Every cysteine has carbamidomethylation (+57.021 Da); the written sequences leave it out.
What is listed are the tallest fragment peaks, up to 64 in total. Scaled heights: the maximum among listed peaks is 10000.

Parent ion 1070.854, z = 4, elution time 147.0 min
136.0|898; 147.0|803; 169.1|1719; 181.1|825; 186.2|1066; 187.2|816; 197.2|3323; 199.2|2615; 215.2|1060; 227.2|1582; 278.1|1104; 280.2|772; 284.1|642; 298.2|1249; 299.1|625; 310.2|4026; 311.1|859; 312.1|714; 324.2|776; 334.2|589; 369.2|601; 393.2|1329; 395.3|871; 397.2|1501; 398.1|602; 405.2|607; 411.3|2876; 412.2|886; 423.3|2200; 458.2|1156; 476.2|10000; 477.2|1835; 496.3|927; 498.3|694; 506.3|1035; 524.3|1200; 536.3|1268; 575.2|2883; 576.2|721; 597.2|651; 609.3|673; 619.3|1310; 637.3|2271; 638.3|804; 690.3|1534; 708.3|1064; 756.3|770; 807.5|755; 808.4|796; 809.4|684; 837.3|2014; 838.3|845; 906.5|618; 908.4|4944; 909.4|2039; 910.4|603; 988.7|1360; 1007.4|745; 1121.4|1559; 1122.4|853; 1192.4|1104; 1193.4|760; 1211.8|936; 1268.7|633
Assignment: ILPVLTPTVVVGTDLETLALRPDAYILTLANVAFDVPTMK
P(correct): 90%
Mods: none; Chemical formula: C198H327N45O57S; Theoretical neutral mass: 4279.3793 Da; Intensity explained: 57%; Bond coverage: 15 of 39; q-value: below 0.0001; From protein: Putative endodeoxyribonuclease (SPN3US_0206, G5DEU9); Position in protein: 6-45; Species: Salmonella phage; Measured neutral mass: 4279.387 Da
Assignments: {"136.0": "immonium Y", "147.0": "y(1)+", "199.2": "a(2)+", "227.2": "b(2)+", "278.1": "y(2)+", "324.2": "b(3)+", "405.2": "b(4)-H2O+", "423.3": "b(4)+", "458.2": "y(4)-H2O+", "476.2": "y(4)+", "477.2": "y(4)+ isotope", "536.3": "b(5)+", "575.2": "y(5)+", "576.2": "y(5)+ isotope", "609.3": "a(6)+", "619.3": "b(6)-H2O+", "637.3": "b(6)+", "638.3": "b(6)+ isotope", "690.3": "y(6)+", "807.5": "a(8)+", "837.3": "y(7)+", "838.3": "y(7)+ isotope", "906.5": "a(9)+", "908.4": "y(8)+", "909.4": "y(8)+ isotope", "1007.4": "y(9)+", "1121.4": "y(10)+", "1122.4": "y(10)+ isotope", "1192.4": "y(11)+", "1193.4": "y(11)+ isotope"}

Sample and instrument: Taxon: Salmonella phage SPN3US. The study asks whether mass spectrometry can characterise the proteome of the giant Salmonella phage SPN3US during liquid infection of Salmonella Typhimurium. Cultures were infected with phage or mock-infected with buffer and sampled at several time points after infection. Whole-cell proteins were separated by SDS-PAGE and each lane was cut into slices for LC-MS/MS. Recorded for this sample: material: cells; medium: M9CA medium with glucose. Protein cleavage by trypsin. Data were collected on Orbitrap Fusion Lumos. Expect fragment mass errors of up to 0.5 m/z.